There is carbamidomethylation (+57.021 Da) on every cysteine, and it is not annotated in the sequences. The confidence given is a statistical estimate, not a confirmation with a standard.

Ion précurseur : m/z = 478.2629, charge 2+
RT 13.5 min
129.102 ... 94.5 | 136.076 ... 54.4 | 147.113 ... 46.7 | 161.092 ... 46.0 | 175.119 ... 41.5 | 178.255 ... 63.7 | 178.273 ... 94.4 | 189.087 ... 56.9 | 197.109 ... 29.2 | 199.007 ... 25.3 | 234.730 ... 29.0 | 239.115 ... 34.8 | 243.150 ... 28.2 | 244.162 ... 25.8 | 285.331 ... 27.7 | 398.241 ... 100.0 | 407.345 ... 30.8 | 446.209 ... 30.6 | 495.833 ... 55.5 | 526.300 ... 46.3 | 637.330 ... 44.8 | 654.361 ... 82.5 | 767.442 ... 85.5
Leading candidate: TSLQQPGPK [very high]
Modifications: none; Elemental formula: C41H70N12O14; Monoisotopic mass: 954.5134 Da; Matched intensity: 54%; Protein match: Protein piccolo (Pclo, Q9QYX7); Protein positions: 319-327; Taxon: Mus musculus; Neutral mass: 954.511 Da; Residues the ladder does not order: T1-S2, P6-G7
Ions assigned: [(147.11, "y1"), (244.16, "y2"), (398.24, "y4"), (526.30, "y5"), (654.36, "y6"), (767.44, "y7"), (189.09, "b2"), (129.10, "y1-H2O"), (637.33, "b6-H2O"), (161.09, "a2")]

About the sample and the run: The sample was sourced from Mus musculus. The study profiles the protein composition of 80S monosomes purified from nine adult mouse tissues to look for tissue-specific ribosome heterogeneity. It also profiles testes at 1, 2, 3 and 4 weeks after birth to follow ribosome composition during testis development. Recorded for this sample: material: brain; time: adult; extract: 80S ribosome (monosome) proteins. Peptides were produced with trypsin as the protease. Instrument and fragmentation method: Orbitrap Fusion Lumos, HCD.